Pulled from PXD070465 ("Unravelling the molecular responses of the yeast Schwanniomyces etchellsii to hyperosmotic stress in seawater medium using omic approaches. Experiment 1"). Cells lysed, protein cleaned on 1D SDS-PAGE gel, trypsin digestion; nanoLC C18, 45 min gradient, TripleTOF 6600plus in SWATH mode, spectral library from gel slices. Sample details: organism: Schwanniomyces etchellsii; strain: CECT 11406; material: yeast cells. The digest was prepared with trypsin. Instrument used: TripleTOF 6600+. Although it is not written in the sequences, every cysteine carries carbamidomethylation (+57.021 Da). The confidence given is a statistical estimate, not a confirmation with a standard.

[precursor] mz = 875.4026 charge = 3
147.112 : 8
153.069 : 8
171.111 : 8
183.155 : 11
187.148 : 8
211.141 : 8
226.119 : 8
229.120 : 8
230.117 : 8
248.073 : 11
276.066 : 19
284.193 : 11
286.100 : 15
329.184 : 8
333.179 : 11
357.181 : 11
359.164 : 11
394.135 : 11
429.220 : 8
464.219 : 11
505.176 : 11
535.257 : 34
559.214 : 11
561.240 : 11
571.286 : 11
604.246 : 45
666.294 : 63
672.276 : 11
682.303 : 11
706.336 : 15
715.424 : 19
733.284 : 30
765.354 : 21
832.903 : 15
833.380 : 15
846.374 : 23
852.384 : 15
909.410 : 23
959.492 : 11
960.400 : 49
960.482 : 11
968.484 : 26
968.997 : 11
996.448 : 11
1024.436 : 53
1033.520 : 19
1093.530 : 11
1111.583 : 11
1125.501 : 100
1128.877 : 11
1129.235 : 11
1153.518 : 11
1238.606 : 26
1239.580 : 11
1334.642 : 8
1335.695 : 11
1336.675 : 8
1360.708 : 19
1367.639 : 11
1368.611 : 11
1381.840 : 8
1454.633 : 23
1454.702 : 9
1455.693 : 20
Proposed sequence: DCTQVEINPLSEITDGSVMAMDAK, probability 99%
Modified residues: only the fixed ones; Calculated mass: 2623.1816 Da; Backbone bonds with an ion: 18 of 23; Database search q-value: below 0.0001; Residues whose order the peaks leave open: D1-C2, T3-Q4, P9-L10, E12-I13, D22-A23
Peaks accounted for: 147.112: y1, 229.120: VE internal, 248.073: a2, 276.066: b2, 329.184: TQV internal, 333.179: y3, 464.219: y4, 505.176: b4, 535.257: y5, 604.246: b5, 666.294: y6, 733.284: b6, 765.354: y7, 832.903: y16(2+), 846.374: b7, 852.384: y8, 909.410: y9, 960.400: b8, 1024.436: y10, 1125.501: y11, 1153.518: b10-NH3, 1239.580: b11-H2O, 1367.639: y13, 1368.611: b12-H2O, 1454.633: y14